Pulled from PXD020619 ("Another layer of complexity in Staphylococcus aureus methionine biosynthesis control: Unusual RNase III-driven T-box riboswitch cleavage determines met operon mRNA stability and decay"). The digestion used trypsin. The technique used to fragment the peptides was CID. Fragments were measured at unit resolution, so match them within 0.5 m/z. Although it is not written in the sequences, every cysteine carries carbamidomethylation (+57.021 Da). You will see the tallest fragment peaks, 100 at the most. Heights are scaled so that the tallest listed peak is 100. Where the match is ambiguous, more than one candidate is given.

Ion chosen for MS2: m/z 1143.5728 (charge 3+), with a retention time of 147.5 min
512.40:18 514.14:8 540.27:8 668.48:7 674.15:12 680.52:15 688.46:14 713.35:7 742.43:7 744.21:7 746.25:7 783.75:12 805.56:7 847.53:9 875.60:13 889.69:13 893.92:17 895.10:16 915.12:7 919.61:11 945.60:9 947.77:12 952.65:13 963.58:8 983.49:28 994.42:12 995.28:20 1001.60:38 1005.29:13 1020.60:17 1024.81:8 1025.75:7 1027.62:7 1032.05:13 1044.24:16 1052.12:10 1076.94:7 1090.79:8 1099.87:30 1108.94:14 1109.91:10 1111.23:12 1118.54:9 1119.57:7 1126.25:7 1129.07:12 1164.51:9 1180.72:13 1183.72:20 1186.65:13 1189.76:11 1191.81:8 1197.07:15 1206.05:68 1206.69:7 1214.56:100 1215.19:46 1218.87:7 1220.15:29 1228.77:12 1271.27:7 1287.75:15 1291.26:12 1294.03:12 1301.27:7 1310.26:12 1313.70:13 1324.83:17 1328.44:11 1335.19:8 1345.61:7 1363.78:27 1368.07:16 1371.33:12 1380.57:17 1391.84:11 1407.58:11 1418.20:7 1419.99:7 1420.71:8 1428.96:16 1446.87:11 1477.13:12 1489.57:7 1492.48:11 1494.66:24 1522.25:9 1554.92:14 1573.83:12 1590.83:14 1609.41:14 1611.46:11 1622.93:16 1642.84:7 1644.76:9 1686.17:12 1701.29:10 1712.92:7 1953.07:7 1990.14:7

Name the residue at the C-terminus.
Arginine [R].

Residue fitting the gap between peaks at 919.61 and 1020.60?
The spacing of 100.99 matches threonine (T), whose residue mass is 101.05.

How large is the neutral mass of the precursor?
From (m/z − 1.00728) × 3 we get 3427.697 Da.

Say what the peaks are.
514.14 y4, 805.56 y6, 919.61 y7, 1020.60 y8, 1191.81 y10, 1363.78 y12, 1990.14 y18, 1214.56 y22(2+), 1271.27 y23(2+), 1371.33 y25(2+), 1428.96 y26(2+), 688.46 b7, 1001.60 b10, 1324.83 b13, 1554.92 b15, 1953.07 b19, 1622.93 b31(2+), 1345.61 y12-H2O, 1044.24 y19-H2O(2+), 1419.99 y26-H2O(2+), 983.49 b10-H2O, 1024.81 b20-H2O(2+), 1183.72 a12, 1206.05 y22-H2O(2+) or y22-NH3(2+)

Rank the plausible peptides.
ATDATIDSLLPLLDDGDILIDGGNTNYQDTIR(+10)
Match probability: 0.99
Other candidates: none in contention